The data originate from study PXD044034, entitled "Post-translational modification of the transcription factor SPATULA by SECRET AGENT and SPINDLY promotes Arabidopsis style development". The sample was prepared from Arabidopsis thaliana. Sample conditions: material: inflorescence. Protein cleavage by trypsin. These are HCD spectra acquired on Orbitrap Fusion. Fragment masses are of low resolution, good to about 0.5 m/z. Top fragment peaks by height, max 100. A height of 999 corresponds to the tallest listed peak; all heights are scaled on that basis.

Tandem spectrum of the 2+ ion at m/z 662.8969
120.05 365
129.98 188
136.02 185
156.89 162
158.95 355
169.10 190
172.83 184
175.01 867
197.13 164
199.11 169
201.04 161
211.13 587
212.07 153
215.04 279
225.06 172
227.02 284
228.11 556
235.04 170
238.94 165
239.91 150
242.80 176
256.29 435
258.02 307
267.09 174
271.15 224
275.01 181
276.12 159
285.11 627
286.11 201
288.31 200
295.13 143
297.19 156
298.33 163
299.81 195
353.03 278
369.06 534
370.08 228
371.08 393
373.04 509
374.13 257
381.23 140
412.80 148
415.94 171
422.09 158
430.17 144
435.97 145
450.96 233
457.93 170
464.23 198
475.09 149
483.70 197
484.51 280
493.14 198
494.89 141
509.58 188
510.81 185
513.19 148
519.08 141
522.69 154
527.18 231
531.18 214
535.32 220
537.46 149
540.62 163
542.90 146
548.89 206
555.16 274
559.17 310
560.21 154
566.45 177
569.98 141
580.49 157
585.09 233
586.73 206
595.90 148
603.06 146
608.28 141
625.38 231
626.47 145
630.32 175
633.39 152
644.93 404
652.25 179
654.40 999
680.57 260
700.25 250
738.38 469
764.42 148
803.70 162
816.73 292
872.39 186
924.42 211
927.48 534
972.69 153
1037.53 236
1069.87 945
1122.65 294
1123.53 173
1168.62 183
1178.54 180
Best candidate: RVPNSALWLLR, confident
Elemental formula: C61H101N19O14
Precursor mass error: +1.3 ppm
Intensity explained: 23%
Cleavages seen: 8 of 10
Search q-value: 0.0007
Precursor neutral mass: 1323.779 Da
Matched peaks: Imm-W 158.95; y1 175.01; a2 228.11; b2 256.29; y2-NH3 271.15; y2 288.31; b3 353.03; b6-NH3 608.28; b6 625.38; y5 700.25; b7 738.38; b8 924.42; y8 972.69; b9 1037.53; y9 1069.87; y10 1168.62